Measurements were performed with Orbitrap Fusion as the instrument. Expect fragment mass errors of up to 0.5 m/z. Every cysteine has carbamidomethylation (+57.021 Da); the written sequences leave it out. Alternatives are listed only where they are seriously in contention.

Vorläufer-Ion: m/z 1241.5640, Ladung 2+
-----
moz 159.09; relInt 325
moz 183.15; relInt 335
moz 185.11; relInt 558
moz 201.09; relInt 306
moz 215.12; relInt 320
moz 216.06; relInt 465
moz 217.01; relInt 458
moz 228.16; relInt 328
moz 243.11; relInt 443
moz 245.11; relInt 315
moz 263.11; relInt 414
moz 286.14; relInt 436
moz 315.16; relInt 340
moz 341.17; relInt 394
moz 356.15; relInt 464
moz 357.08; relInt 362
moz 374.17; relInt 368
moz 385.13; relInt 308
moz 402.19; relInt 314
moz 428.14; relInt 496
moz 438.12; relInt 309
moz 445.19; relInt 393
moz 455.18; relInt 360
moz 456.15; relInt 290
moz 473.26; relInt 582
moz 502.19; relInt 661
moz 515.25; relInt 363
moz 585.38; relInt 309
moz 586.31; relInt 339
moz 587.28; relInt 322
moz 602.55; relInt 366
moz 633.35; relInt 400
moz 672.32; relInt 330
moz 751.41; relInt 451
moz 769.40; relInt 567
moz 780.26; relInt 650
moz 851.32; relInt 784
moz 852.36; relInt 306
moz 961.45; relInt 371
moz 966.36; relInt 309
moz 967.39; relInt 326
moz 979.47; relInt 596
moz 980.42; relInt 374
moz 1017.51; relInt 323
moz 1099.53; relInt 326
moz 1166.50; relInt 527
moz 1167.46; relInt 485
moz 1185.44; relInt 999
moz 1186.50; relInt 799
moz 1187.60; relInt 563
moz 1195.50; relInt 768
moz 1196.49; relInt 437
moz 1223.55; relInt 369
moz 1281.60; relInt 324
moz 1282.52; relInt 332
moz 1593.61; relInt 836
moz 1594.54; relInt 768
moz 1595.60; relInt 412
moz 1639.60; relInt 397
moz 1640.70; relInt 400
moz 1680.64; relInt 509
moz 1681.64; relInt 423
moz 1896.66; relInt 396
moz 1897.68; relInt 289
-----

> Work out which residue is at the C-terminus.
Lysine (K).

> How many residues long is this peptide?
Length: 23 residues.

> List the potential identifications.
ASSQVLSESPSQDSLDAFMSEMK(+8)
Estimated confidence: 0.99

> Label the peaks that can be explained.
- y14, 1593.61
- y7, 851.32
- y14 M+1, 1594.54
- y4, 502.19
- y6, 780.26
- b5, 473.26
- y10, 1166.50
- y15, 1680.64
- y10 M+1, 1167.46
- b4-18, 356.15
- y2, 286.14
- y15 M+1, 1681.64
- y5, 633.35
- y17, 1896.66
- a5, 445.19
- b4, 374.17
- b5-18, 455.18
- b6, 586.31
- b2, 159.09
- y11, 1281.60
- y8, 966.36
- y7 M+1, 852.36
- y17 M+1, 1897.68

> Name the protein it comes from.
Kanadaptin (SLC4A1AP, Q9BWU0), residues 468 to 490.